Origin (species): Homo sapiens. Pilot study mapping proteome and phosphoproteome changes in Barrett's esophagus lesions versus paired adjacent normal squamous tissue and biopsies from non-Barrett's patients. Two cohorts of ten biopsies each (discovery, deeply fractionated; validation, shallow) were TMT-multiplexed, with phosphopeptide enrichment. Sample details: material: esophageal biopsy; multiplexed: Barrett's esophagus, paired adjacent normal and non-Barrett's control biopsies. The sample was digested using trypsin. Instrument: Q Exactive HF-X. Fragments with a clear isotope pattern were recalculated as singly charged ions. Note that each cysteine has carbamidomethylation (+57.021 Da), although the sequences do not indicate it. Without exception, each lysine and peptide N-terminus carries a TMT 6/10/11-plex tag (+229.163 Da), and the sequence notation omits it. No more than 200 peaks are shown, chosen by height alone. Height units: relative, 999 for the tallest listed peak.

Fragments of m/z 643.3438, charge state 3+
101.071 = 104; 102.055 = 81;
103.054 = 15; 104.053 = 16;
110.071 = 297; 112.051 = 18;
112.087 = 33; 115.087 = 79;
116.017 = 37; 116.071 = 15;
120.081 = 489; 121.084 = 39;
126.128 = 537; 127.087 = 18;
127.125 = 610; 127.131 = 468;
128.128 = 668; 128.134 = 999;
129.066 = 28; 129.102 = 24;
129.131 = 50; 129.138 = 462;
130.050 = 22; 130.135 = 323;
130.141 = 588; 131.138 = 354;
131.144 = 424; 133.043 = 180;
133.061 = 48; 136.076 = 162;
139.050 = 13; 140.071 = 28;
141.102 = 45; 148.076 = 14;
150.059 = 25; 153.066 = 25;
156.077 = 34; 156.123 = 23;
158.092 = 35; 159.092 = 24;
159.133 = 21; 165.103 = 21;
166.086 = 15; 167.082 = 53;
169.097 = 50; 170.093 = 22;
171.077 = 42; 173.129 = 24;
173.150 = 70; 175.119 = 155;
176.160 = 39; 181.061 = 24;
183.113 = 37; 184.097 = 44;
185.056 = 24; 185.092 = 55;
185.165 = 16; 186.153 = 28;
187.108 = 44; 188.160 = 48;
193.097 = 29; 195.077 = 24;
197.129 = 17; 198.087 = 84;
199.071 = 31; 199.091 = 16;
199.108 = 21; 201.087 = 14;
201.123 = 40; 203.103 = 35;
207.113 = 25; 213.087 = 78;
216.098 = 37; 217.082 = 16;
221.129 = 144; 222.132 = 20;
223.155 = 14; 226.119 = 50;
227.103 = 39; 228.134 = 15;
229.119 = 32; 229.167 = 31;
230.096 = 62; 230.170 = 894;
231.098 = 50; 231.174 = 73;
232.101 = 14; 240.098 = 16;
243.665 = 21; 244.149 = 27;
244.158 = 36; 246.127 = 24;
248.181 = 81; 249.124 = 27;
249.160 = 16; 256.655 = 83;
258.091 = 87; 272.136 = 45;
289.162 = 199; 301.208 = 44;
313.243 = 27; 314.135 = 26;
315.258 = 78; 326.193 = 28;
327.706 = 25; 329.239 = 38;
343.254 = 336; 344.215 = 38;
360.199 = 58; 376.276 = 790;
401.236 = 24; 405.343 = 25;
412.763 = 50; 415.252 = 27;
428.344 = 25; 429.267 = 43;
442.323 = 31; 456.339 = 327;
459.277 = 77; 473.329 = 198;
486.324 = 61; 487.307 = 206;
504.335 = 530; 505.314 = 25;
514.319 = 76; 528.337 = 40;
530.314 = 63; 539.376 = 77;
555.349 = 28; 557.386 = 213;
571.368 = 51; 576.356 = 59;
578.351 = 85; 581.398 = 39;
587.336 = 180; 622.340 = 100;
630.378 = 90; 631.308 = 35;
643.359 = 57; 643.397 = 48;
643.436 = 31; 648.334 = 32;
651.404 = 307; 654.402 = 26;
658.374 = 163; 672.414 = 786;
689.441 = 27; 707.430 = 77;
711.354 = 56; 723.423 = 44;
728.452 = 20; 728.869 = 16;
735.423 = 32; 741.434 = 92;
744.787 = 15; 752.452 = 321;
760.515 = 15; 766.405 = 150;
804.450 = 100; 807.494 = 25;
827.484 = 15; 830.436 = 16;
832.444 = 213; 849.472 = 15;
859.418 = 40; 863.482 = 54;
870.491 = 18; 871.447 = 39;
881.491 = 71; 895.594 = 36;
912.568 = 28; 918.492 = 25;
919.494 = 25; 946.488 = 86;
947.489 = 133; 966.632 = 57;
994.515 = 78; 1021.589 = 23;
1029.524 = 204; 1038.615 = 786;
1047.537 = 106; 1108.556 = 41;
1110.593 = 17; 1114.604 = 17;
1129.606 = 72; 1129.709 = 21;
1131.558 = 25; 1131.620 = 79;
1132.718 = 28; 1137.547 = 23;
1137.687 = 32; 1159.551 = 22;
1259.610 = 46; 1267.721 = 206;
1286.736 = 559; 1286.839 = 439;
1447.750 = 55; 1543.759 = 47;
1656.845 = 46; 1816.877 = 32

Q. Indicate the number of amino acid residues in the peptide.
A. 12 residues.

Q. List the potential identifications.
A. LLTDCNTETFQK (confidence 99%)

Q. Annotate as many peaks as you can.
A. reporter = 128.134 | intact tag = 230.170 | y1 = 376.276 | b4 = 672.414 | reporter = 128.128 | reporter = 127.125 | reporter = 130.141 | reporter = 126.128 | y2 = 504.335 | F immonium = 120.081 | reporter = 127.131 | reporter = 129.138 | reporter = 131.144 | reporter = 131.138 | b1 = 343.254 | b2 = 456.339 | reporter = 130.135 | y4 = 752.452 | y3 = 651.404 | b5 = 832.444 | b3 = 557.386 | y2-NH3 = 487.307 | b7-H2O = 1029.524 | C(cam) immonium = 133.043 | b7 = 1047.537 | Q immonium = 101.071 | a5 = 804.450 | b6 = 946.488 | E immonium = 102.055 | a1 = 315.258 | b3-H2O = 539.376 | intact tag isotope = 231.174 | y5 = 881.491 | y2-H2O = 486.324 | y5-H2O = 863.482 | reporter = 129.131 | b9-H2O = 1259.610 | F immonium isotope = 121.084 | y2-NH3++ = 244.158 | y4-NH3 = 735.423 | b4-H2O = 654.402 | a6 = 918.492 | a6 isotope = 919.494 | a2 = 428.344 | b8-NH3 = 1159.551

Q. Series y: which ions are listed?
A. y1, y2, y3, y4 and y5.

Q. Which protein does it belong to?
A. Vacuolar protein sorting-associated protein 53 homolog (VPS53, Q5VIR6), residues 760 to 771.

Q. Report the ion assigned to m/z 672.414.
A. At m/z 672.414 the ion is b4, which denotes the first 4 residues (LLTD), charge 1+.